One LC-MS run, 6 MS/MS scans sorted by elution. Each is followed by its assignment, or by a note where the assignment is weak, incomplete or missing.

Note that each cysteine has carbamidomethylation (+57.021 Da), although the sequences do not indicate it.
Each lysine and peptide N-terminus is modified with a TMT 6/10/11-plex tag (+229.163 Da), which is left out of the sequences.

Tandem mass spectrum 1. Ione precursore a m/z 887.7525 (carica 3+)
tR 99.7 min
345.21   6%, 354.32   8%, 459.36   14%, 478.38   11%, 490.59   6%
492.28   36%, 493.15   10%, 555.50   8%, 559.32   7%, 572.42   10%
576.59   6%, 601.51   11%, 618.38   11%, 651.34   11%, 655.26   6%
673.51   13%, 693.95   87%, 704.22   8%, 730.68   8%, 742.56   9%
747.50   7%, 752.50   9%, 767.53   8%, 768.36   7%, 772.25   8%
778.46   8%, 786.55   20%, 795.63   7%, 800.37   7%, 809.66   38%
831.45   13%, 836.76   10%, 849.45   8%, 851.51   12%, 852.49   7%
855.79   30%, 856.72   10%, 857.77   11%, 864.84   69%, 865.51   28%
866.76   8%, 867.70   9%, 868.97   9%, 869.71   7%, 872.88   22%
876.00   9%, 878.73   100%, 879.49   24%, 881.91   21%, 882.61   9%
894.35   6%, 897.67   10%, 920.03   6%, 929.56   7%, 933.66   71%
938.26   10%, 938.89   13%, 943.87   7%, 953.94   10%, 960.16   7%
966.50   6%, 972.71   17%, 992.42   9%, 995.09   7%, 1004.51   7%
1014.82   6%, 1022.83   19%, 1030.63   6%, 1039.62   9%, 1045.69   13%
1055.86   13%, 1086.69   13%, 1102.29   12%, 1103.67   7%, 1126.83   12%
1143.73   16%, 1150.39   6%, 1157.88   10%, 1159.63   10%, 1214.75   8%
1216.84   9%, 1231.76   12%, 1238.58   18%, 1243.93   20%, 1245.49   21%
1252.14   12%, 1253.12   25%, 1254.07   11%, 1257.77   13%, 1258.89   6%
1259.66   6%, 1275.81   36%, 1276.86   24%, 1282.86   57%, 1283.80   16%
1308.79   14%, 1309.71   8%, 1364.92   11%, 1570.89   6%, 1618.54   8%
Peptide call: DNLTLWTSDMQGDGEEQNK, carrying a sodium ion in place of a proton (+21.982 Da) at an undetermined site (90%)
Protein match: 14-3-3 protein epsilon (Ywhae, P62259) | Taxon: Mus musculus
Peak annotations: 345.21 -> b1, 459.36 -> b2, 478.38 -> y6^2+, 490.59 -> y2, 572.42 -> b3, 601.51 -> y3-NH3, 618.38 -> y3, 673.51 -> b4, 693.95 -> y10^2+, 704.22 -> b10^2+, 742.56 -> y11-H2O^2+, 747.50 -> y4, 786.55 -> b5, 881.91 -> precursor-H2O^3+, 882.61 -> b14^2+, 929.56 -> y14-H2O^2+, 938.89 -> y14^2+, 972.71 -> b6, 995.09 -> y15^2+, 1022.83 -> b16^2+, 1045.69 -> y16^2+ or a7, 1086.69 -> b17^2+, 1102.29 -> y17^2+, 1143.73 -> b18^2+ or b8-NH3, 1257.77 -> b9-H2O, 1258.89 -> b9-H2O iso1, 1275.81 -> b9, 1276.86 -> b9 iso1

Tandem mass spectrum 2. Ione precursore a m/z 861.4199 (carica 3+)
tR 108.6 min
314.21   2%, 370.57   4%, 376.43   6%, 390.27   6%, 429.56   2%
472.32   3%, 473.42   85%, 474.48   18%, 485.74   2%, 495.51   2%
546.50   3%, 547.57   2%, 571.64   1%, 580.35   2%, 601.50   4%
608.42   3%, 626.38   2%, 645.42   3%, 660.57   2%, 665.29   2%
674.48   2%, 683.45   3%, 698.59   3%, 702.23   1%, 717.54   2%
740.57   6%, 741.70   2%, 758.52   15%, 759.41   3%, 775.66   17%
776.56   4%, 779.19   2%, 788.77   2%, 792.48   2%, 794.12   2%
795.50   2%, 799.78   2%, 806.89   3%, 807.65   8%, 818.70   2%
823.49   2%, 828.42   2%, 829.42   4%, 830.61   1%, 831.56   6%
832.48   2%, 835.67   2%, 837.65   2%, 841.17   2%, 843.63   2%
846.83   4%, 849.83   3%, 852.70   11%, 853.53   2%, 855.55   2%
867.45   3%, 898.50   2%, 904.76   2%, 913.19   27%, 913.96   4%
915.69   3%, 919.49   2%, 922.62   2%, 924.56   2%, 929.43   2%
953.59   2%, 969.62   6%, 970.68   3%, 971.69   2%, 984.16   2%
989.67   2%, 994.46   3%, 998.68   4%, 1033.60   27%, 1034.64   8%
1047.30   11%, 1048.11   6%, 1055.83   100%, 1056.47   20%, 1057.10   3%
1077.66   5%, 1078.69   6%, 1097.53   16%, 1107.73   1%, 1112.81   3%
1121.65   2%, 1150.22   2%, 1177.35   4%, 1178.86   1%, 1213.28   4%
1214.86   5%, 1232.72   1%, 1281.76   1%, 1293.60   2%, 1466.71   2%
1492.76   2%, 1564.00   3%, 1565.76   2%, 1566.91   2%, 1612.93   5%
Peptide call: no peptide assigned

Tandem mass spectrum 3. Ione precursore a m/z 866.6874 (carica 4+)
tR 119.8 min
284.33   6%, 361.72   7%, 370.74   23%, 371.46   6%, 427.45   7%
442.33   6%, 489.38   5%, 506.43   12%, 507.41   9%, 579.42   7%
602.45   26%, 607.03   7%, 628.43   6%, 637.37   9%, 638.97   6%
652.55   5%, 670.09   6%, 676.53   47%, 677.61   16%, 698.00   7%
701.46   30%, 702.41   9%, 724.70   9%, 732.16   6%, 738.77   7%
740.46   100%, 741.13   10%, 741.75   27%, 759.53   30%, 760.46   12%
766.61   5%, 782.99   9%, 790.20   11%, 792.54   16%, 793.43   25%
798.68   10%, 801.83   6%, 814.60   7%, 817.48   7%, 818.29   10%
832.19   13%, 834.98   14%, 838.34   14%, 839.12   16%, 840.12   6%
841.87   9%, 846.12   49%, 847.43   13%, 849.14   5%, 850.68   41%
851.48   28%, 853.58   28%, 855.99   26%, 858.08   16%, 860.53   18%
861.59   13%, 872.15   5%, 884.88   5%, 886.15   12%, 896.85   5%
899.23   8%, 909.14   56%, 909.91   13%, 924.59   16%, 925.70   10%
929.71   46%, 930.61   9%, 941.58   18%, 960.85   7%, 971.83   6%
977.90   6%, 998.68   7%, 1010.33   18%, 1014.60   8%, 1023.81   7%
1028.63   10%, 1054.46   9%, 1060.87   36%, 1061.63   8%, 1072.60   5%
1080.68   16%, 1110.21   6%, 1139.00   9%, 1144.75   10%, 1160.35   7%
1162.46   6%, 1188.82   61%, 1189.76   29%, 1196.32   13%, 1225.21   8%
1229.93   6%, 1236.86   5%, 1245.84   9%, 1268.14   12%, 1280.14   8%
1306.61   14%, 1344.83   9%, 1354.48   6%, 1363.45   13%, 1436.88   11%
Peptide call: unknown

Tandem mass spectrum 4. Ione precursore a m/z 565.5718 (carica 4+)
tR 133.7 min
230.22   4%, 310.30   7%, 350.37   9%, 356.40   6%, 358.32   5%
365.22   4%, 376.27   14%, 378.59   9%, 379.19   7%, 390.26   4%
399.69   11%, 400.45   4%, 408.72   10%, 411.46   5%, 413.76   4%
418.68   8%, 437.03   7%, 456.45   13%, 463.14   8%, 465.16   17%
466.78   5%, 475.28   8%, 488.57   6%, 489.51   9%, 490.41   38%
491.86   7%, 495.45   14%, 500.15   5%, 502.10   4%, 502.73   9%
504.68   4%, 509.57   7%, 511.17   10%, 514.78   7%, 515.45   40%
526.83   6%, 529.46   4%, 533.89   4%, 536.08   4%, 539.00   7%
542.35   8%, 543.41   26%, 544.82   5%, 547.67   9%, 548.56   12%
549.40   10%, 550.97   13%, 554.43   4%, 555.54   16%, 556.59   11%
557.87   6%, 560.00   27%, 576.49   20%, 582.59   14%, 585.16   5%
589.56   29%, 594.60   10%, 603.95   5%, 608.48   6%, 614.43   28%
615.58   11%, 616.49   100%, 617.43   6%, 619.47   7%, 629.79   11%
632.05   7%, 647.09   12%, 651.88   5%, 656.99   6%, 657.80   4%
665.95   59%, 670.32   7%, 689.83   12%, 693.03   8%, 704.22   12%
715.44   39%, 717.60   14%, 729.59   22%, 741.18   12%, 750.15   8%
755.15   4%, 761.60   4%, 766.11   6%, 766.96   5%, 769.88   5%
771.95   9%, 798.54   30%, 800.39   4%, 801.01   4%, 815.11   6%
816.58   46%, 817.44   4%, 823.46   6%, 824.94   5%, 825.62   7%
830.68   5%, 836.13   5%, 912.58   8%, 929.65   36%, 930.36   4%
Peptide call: GLDVDSLVIEHIQVNK, carrying a sodium ion in place of a proton (+21.982 Da) at an undetermined site (90%)
Protein match: Large ribosomal subunit protein uL22 (Rpl17, Q9CPR4) | Taxon: Mus musculus
Peak annotations: 376.27 -> y1, 490.41 -> y2, 515.45 -> b3, 560.00 -> y7^2+, 589.56 -> y3, 614.43 -> b4, 615.58 -> b4 iso1, 616.49 -> y8^2+, 647.09 -> b10^2+, 665.95 -> y9^2+, 715.44 -> b11^2+, 717.60 -> y4, 729.59 -> b5, 766.11 -> y11^2+, 798.54 -> b6-H2O, 816.58 -> b6, 817.44 -> b6 iso1, 830.68 -> y5, 836.13 -> b13^2+, 929.65 -> b7

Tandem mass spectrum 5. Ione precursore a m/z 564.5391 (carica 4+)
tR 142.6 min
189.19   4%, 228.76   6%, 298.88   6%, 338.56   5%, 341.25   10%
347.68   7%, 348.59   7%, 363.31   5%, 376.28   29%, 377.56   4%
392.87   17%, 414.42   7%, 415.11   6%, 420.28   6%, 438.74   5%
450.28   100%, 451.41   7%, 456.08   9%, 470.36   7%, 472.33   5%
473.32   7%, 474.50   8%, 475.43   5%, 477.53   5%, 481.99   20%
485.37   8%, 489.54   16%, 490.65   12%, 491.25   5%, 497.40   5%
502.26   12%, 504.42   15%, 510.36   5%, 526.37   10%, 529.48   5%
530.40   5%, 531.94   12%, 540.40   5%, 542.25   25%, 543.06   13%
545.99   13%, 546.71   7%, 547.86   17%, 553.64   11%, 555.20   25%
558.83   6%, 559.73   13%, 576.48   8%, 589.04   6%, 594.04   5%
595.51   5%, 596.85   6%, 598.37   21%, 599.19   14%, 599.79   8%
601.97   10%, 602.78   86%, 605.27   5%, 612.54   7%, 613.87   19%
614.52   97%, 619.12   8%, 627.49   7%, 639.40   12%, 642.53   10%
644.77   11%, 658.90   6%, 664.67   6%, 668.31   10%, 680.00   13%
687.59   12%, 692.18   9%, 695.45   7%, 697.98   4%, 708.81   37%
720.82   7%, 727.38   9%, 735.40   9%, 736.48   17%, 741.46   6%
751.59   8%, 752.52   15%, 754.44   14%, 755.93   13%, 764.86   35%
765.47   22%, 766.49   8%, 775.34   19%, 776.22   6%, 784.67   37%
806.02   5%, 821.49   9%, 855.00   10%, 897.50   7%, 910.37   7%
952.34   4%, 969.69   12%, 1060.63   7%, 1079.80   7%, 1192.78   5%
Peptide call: AIAELGIYPAVDPLDSTSR and a calcium ion in place of two protons (+37.947 Da), position not fixed by the fragments (90%)
Protein match: ATP synthase F(1) complex catalytic subunit beta, mitochondrial (Atp5f1b, P56480) | Taxon: Mus musculus
Peak annotations: 363.31 -> y3, 414.42 -> b2, 450.28 -> y4, 451.41 -> y4 iso1, 485.37 -> b3, 598.37 -> y11^2+, 614.52 -> b4, 664.67 -> b11^2+, 680.00 -> y12^2+, 727.38 -> b5 or y13-H2O^2+, 736.48 -> y13^2+, 764.86 -> y14^2+, 784.67 -> b6, 821.49 -> y15^2+, 897.50 -> b7, 1060.63 -> b8

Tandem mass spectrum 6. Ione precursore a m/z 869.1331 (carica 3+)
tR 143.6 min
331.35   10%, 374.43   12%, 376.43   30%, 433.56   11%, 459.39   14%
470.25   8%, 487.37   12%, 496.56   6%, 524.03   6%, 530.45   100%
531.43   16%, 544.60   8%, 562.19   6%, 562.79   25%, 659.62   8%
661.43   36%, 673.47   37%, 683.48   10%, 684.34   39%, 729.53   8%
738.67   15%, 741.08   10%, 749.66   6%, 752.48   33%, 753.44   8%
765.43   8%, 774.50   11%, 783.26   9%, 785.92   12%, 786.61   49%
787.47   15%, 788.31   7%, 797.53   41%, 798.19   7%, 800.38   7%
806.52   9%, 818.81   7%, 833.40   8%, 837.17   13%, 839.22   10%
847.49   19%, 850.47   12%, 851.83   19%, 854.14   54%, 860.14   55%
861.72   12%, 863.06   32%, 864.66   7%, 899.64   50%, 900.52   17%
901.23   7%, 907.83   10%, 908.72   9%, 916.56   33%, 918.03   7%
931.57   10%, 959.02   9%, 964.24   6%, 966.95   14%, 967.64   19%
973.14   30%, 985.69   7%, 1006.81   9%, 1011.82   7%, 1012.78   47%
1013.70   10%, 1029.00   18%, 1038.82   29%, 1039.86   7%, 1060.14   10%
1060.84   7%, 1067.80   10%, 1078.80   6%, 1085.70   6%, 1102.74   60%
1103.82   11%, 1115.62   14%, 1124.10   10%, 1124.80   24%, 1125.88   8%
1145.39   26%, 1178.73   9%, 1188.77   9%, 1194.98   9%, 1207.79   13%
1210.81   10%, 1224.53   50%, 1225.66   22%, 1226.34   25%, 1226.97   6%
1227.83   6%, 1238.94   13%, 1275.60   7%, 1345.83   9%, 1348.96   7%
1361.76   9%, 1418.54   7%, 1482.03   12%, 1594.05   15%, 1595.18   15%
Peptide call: no peptide assigned

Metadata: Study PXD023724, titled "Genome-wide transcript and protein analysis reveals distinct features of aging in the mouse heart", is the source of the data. The analysed material came from Mus musculus. Cross-sectional aging study of hearts from genetically diverse Diversity Outbred mice at 6, 12 and 18 months of age, combining transcriptome and TMT proteome data to find age-related changes and genetic loci modulating them. Ten mice of mixed age and sex were labelled per TMT 10-plex batch, and each batch was fractionated. Conditions of this sample: strain: Diversity Outbred; material: heart; mixed in run: 10 mice of ages 6, 12 and 18 months, both sexes. The proteins underwent trypsin digestion. Precursors were fragmented using CID; instrument: Orbitrap Fusion. The fragment scans are low resolution (about ±0.5 m/z).